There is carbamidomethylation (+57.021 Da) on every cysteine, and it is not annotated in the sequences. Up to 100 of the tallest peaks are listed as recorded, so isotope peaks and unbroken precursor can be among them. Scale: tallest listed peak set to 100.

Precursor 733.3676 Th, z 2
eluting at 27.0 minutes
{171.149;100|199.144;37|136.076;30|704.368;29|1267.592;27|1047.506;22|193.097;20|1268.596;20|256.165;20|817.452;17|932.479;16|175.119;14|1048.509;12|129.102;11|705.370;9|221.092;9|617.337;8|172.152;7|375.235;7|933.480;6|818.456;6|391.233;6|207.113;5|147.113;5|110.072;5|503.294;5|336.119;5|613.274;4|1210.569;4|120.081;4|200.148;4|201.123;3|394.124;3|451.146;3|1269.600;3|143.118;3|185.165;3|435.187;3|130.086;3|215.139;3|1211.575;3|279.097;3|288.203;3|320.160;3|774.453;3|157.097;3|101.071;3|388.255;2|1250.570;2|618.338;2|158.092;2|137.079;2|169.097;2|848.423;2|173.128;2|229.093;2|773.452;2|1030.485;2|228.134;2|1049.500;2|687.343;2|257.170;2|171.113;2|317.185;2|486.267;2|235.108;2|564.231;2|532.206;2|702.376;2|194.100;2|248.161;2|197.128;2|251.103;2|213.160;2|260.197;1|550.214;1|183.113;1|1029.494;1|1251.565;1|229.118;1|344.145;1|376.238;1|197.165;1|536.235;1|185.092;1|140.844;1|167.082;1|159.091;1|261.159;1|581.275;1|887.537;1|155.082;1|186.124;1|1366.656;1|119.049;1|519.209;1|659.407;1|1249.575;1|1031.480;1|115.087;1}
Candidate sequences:
1. VVGYDDLSNQSLR (confidence 99%)
Calculated mass: 1464.7209 Da | Explained intensity: 84% | Bonds covered: 12 of 12 | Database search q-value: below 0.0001 | Order not fixed by the main ion series: none
Peak identities: 101.07 (immonium Q), 129.10 (int. VG-CO), 136.08 (immonium Y), 137.08 (immonium Y M+1), 157.10 (int. VG), 158.09 (y1-NH3), 171.15 (a2), 172.15 (a2 M+1), 173.13 (int. LS-CO), 175.12 (y1), 183.11 (int. LS-H2O), 193.10 (int. GY-CO), 194.10 (int. GY-CO M+1), 199.14 (b2), 200.15 (b2 M+1), 201.12 (int. LS), 221.09 (int. GY), 229.12 (int. DL), 251.10 (int. YD-CO), 256.17 (b3), 257.17 (b3 M+1), 279.10 (int. YD), 288.20 (y2), 320.16 (int. VGY), 336.12 (int. GYD), 344.15 (int. DDL), 375.24 (y3), 376.24 (y3 M+1), 394.12 (int. YDD), 435.19 (int. VGYD), 451.15 (int. GYDD), 486.27 (y4-NH3), 503.29 (y4), 617.34 (y5), 618.34 (y5 M+1), 687.34 (y6-NH3), 704.37 (y6), 705.37 (y6 M+1), 817.45 (y7), 818.46 (y7 M+1), 932.48 (y8), 933.48 (y8 M+1), 1029.49 (y9-H2O), 1030.49 (y9-NH3), 1031.48 (y9-NH3 M+1), 1047.51 (y9), 1048.51 (y9 M+1), 1210.57 (y10), 1211.58 (y10 M+1), 1249.58 (y11-H2O), 1250.57 (y11-NH3), 1251.57 (y11-NH3 M+1), 1267.59 (y11), 1268.60 (y11 M+1), 1269.60 (y11 M+2), 1366.66 (y12)

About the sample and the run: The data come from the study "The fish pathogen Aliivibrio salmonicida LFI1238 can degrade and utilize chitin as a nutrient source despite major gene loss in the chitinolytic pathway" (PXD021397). Origin (species): Aliivibrio salmonicida LFI1238. Cultures in minimal medium with 1% beta-chitin harvested at mid-exponential phase; supernatant, pellet and chitin-bound fractions; BugBuster lysis, TCA precipitation, short SDS-gel cleanup, in-gel trypsin digestion, C18 ZipTip; label-free LC-MS/MS on Q Exactive. Sample conditions: strain: LFI1238; medium: minimal medium with 1% beta-chitin as sole carbon source; time: mid-exponential phase. The proteins were cleaved with trypsin. Precursors were fragmented using HCD; instrument: Q Exactive.